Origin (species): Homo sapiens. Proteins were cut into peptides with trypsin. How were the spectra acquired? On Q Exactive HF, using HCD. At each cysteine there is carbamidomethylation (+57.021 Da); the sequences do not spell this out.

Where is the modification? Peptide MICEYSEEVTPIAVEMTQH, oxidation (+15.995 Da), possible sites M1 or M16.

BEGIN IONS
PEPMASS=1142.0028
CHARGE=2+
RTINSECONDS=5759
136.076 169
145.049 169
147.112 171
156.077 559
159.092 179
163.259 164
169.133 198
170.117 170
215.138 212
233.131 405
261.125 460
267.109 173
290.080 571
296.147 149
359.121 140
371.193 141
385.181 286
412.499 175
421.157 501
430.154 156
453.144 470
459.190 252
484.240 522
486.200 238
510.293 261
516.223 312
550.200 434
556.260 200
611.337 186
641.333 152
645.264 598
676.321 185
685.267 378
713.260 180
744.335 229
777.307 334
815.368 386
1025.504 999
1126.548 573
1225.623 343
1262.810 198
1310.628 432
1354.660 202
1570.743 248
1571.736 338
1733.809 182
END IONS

The position is M1, as in M(+15.99)ICEYSEEVTPIAVEMTQH. There is a fit between y5 at 645.264, y9 at 1025.504 and y10 at 1126.548 and M1, and none between y5 at 645.264, y9 at 1025.504 and y10 at 1126.548 and M16.

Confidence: 0.99
Annotated peaks:
1025.50 y9
645.26 y5
1126.55 y10
290.08 int(CE)
156.08 y1
421.16 b3
453.14 int(CEY)
261.13 b2
550.20 b4
233.13 a2
815.37 y7
685.27 a5
1225.62 y11
1571.74 y14 iso1
516.22 y4
385.18 y3
510.29 int(PIAVE)
1570.74 y14
486.20 b4-CH4SO
744.34 y6
1354.66 y12
1733.81 y15
713.26 b5
267.11 y2-NH3
136.08 imm Y
641.33 int(PIAVEM)